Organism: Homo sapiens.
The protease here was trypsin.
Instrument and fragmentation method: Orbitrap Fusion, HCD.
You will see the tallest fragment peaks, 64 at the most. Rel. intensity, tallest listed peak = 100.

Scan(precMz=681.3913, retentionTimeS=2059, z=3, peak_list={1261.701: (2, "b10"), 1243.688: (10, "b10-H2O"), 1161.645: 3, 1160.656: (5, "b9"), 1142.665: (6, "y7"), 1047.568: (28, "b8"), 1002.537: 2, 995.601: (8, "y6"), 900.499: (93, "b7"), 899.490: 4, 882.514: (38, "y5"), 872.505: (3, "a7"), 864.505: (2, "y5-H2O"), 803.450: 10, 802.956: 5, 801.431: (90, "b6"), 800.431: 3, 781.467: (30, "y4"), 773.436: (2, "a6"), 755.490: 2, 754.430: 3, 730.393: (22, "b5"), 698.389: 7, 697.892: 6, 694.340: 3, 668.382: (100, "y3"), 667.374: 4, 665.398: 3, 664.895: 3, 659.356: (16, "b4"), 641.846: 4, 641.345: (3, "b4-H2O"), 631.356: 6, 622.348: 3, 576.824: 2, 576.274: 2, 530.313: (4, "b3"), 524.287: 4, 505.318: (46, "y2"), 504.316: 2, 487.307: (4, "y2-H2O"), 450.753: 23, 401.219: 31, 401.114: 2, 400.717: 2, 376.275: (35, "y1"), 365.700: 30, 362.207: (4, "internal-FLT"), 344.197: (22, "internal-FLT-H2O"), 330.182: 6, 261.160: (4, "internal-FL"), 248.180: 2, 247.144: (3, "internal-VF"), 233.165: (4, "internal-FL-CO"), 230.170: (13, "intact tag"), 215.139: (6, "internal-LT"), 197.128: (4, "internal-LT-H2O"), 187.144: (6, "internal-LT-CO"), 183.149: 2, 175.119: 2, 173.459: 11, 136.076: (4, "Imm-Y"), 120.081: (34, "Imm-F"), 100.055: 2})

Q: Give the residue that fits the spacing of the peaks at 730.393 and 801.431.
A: The peaks are 71.038 apart, matching alanine (A) with residue mass 71.037.

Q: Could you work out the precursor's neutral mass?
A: (m/z − 1.00728) × 3 = 2041.152 Da.

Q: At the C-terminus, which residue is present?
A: That is lysine (K).

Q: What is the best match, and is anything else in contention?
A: (tmt)-TAQEAAVFLTLYEK(tmt)
Probability correct: 0.99

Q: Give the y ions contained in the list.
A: y1, y2, y3, y4, y5, y6 and y7.

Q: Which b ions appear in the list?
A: b3, b4, b5, b6, b7, b8, b9 and b10.

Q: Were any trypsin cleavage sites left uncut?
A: Zero missed sites.

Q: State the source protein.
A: Dynein axonemal heavy chain 8 (DNAH8, Q96JB1), residues 2283 to 2296.